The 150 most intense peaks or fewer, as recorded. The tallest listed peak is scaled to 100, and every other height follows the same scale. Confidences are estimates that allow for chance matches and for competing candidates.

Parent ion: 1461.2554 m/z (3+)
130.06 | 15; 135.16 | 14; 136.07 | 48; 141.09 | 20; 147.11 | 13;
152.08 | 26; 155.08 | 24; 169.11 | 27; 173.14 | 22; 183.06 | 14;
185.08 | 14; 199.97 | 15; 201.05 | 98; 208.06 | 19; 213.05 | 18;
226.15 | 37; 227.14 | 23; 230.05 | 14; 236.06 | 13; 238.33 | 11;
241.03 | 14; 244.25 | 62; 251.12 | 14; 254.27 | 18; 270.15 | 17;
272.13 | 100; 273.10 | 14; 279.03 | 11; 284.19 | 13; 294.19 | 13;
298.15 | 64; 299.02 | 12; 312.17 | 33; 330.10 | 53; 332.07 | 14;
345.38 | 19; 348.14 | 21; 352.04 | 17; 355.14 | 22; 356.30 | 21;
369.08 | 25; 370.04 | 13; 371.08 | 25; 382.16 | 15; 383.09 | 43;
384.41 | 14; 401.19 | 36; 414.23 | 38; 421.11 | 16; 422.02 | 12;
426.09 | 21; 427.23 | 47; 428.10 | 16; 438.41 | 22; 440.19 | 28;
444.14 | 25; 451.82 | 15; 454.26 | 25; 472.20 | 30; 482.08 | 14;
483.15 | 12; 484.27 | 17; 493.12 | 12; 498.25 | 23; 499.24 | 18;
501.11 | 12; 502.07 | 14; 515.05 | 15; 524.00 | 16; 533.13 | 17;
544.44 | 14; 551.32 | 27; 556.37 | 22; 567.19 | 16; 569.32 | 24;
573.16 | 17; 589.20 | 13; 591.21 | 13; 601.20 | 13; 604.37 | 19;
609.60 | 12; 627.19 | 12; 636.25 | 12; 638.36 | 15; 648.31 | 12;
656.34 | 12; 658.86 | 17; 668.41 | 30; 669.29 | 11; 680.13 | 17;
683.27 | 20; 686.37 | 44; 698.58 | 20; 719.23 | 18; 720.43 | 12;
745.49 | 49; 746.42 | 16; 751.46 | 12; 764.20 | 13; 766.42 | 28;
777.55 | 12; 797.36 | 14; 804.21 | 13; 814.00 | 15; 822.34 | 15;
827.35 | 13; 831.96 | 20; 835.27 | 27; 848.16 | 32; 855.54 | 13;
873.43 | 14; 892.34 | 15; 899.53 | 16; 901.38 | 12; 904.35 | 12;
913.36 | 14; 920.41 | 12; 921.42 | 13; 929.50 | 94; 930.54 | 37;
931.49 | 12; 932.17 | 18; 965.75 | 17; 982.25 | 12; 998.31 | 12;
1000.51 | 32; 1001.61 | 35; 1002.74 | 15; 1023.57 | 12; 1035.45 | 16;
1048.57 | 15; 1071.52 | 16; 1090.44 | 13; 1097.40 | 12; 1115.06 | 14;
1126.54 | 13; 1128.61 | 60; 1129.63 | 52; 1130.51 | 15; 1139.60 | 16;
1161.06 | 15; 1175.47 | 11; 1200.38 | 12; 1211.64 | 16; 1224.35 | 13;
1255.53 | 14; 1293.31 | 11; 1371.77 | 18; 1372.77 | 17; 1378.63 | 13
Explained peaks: none
Rank 1: unknown
Observed mass: 4380.744 Da

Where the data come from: The sample was taken from Mus musculus. Acquisition instrument: Orbitrap Fusion Lumos. Fragments were measured at unit resolution, so match them within 0.5 m/z.